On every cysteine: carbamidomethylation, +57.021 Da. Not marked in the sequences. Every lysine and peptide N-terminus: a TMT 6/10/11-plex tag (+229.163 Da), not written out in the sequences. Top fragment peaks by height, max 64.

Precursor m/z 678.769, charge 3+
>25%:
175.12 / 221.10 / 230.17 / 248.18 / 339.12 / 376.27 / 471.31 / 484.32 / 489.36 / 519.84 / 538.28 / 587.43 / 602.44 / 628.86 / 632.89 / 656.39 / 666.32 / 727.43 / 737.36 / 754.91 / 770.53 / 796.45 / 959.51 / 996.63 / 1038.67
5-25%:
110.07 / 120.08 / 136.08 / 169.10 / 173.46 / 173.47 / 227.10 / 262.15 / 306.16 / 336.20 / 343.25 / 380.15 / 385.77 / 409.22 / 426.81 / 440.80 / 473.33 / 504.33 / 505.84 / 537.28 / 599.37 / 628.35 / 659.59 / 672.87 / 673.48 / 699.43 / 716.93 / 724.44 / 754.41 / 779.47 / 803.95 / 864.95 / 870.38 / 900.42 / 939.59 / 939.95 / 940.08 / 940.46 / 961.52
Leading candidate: KPPVSAPEPALIK [very strong]
PTMs: only the fixed ones
Elemental formula: C87[13C]12H167N18[15N]3O23
Calculated monoisotopic mass: 2033.2857 Da
Share of listed intensity explained: 37%
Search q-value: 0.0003
Residues whose order the peaks leave open: P2-V4, P7-E8
Fragment ions: {"770.53": "y5+", "376.27": "y1+", "230.17": "tag ion", "632.89": "b8++", "519.84": "b6++", "587.43": "b1+", "996.63": "y7+", "489.36": "y2+", "484.32": "b5++", "1038.67": "b6+", "602.44": "y3+", "716.93": "b10++", "440.80": "b4++", "724.44": "y12++", "385.77": "y5++", "673.48": "y4+"}

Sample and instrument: The biological source of the sample is Thermochaetoides thermophila. Proteolysis was carried out with trypsin. Acquisition: HCD on Q Exactive Plus.